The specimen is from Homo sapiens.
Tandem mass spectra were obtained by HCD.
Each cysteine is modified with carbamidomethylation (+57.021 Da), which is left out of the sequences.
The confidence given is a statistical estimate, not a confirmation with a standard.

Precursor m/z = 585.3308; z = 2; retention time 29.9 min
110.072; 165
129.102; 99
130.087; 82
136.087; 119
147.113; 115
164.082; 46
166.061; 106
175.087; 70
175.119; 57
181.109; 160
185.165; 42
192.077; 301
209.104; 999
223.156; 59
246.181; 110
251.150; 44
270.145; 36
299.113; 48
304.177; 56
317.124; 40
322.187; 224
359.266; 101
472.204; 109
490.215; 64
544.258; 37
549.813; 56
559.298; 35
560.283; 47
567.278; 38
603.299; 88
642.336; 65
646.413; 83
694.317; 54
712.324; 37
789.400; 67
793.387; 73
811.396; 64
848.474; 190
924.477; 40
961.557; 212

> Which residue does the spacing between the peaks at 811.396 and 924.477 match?
Gap: 113.081 | Match: leucine or isoleucine (L/I) | Residue mass: 113.084

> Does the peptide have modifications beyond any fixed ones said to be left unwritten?
None to report.

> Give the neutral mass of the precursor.
1168.647 Da [(m/z − 1.00728) × 2].

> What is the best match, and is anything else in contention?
{"AHISDTSVIVK": 0.99}

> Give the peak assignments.
m/z 209.104: b2+
m/z 322.187: b3+
m/z 961.557: y9+
m/z 848.474: y8+
m/z 110.072: immonium H
m/z 181.109: a2+
m/z 147.113: y1+
m/z 246.181: y2+
m/z 359.266: y3+
m/z 129.102: y1-H2O+
m/z 646.413: y6+
m/z 130.087: y1-NH3+
m/z 793.387: b8-H2O+
m/z 811.396: b8+
m/z 223.156: int. HI-CO
m/z 549.813: y10++
m/z 304.177: b3-H2O+
m/z 694.317: b7-H2O+
m/z 251.150: int. HI
m/z 924.477: b9+
m/z 712.324: b7+

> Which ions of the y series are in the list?
y1, y2, y3, y6, y8, y9 and y10.

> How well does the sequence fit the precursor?
The calculated m/z equals 585.3299; accordingly, the error equals +1.6 ppm.

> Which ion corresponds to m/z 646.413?
The peak at m/z 646.413 is y6+: the last 6 residues (TSVIVK), charge 1+.

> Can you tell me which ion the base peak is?
Identity of m/z 209.104: b2+ - the first 2 residues (AH), charge 1+.